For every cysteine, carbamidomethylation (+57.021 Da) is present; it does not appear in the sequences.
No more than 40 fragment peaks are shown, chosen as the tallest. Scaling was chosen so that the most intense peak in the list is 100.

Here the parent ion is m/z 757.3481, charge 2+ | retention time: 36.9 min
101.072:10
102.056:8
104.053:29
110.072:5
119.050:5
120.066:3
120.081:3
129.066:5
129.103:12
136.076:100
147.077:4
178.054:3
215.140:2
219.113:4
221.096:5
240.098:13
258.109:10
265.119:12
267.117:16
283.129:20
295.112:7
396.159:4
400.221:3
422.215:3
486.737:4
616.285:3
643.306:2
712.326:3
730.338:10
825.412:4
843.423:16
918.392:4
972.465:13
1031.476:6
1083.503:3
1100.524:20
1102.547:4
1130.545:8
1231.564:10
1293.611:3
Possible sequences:
#1 KGVDENSIEQMYT	0.99
Modifications: none
Molecular formula: C63H100N16O25S
Monoisotopic mass: 1512.6766 Da
Precursor mass error: +3.3 ppm
Matched intensity: 82%
Cleavages seen: 8 of 12
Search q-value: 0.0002
Peak labels:
ion	m/z
y1	120.07
y2	283.13
b4	400.22
b6	643.31
b7	730.34
b8	843.42
b8^2+	422.22
b9	972.47
b9^2+	486.74
b10	1100.52
b11	1231.56
b11^2+	616.29
y1-18	102.06
y2-18	265.12
y3-18	396.16
b7-18	712.33
b8-18	825.41
b10-17	1083.50
EQ-18 internal	240.10
EQ internal	258.11
MY-28 internal	267.12
MY internal	295.11
imm Q	101.07
imm M	104.05
imm Y	136.08

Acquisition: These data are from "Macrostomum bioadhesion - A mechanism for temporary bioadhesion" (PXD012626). The sample was sourced from Macrostomum lignano. Recorded for this sample: strain: DV1; material: tail tissue; extract: deglycosylated. Digested with Lys-N. MS instrument: Q Exactive | fragmentation: HCD.